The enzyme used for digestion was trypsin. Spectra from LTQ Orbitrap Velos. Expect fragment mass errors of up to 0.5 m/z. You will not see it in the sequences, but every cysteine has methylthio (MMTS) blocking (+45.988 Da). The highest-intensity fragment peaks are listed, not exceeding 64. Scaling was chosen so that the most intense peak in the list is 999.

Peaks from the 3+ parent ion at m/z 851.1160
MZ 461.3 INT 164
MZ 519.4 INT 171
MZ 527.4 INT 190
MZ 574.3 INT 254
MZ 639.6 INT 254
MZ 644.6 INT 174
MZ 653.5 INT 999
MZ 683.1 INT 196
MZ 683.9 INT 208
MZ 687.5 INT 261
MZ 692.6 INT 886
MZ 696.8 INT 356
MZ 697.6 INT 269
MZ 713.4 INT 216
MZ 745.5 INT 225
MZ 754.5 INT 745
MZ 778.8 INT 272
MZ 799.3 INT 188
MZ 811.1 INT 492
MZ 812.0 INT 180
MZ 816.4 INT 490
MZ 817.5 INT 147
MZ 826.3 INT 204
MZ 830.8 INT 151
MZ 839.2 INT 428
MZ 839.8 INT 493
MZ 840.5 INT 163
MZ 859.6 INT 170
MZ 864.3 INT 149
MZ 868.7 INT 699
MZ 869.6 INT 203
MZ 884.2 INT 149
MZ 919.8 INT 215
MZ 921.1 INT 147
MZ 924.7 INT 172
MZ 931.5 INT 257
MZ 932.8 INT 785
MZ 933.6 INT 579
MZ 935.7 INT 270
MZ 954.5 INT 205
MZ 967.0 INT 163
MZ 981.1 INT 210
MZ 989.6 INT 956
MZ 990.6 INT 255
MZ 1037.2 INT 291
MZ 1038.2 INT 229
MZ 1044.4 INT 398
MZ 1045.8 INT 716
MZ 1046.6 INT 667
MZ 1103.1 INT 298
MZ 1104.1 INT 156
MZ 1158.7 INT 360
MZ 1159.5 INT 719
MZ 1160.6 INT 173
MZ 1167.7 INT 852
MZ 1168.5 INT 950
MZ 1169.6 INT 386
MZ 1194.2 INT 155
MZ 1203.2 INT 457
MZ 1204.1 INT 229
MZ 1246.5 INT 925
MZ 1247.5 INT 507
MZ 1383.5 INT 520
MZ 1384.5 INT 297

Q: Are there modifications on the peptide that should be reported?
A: Nope.

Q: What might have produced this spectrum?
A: RKLEGELQTLHSDLDELLNEAK
Assignment confidence: 0.99

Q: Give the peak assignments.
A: 574.3 is y5 | 653.5 is b11²⁺ | 692.6 is y12²⁺ | 696.8 is b12²⁺ | 745.5 is b13-H2O²⁺ | 754.5 is b13²⁺ | 811.1 is b14²⁺ | 816.4 is y7 | 817.5 is y7 13C | 826.3 is b7 | 868.7 is b15²⁺ | 919.8 is y16²⁺ | 931.5 is y8 | 932.8 is b16²⁺ | 954.5 is b8 | 989.6 is b17²⁺ | 1037.2 is b18-H2O²⁺ | 1044.4 is y9 | 1045.8 is b18²⁺ | 1103.1 is b19²⁺ | 1159.5 is y10 | 1160.6 is y10 13C | 1167.7 is b20²⁺ | 1168.5 is b10 | 1169.6 is b10 13C | 1194.2 is b21-H2O²⁺ | 1203.2 is b21²⁺ | 1246.5 is y11 | 1247.5 is y11 13C | 1383.5 is y12 | 1384.5 is y12 13C

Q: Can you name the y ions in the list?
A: y5, y7, y8, y9, y10, y11, y12 and y16.

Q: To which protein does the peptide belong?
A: Myosin heavy chain, muscle (BEMITA_LOCUS1370, A0A9P0A0Z4), residues 1730 to 1751.

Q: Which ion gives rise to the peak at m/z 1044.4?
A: mz=1044.4; ion=y9; description=the last 9 residues (LDELLNEAK), charge 1+

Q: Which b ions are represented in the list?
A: b7, b8, b10, b11, b12, b13, b14, b15, b16, b17, b18, b19, b20 and b21.